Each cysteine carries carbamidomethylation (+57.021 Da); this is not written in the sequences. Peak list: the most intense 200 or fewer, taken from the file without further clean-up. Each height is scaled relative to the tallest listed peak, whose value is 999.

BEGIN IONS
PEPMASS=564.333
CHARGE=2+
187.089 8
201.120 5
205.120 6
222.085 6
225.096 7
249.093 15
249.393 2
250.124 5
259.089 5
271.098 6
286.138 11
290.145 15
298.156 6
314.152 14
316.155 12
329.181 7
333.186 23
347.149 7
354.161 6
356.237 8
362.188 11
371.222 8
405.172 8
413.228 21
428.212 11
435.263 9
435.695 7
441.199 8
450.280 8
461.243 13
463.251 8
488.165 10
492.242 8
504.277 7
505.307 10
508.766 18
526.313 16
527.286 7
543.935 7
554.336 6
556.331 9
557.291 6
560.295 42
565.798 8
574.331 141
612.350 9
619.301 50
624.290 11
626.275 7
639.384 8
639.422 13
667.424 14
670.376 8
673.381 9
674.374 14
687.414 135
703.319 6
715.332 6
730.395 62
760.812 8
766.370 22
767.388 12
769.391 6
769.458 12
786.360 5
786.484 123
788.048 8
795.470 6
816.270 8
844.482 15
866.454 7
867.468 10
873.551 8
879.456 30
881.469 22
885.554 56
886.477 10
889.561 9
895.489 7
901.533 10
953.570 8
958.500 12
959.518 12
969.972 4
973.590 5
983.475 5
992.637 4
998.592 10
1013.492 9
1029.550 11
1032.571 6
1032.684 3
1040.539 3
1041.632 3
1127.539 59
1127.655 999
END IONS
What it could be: {"RGNLLLQGTR": 0.90}
Formula: C47H86N18O14; Calculated mass: 1126.6571 Da; Bond coverage: 4 of 9; Neutral mass: 1126.651 Da
Peak annotations: 333.186: y3; 461.243: y4; 554.336: b5; 574.331: y5; 667.424: b6; 687.414: y6; 1127.655: precursor

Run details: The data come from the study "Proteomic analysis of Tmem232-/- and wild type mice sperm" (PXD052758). Sample organism: Mus musculus. Sample details: material: sperm from caudal epididymis; time: 8 weeks old; multiplexed genotypes: Tmem232 knockout and wild type. Digestion: trypsin. The instrument in this experiment was timsTOF Pro. Multiply charged fragments may be listed at their singly charged m/z, since the data were charge-deconvoluted.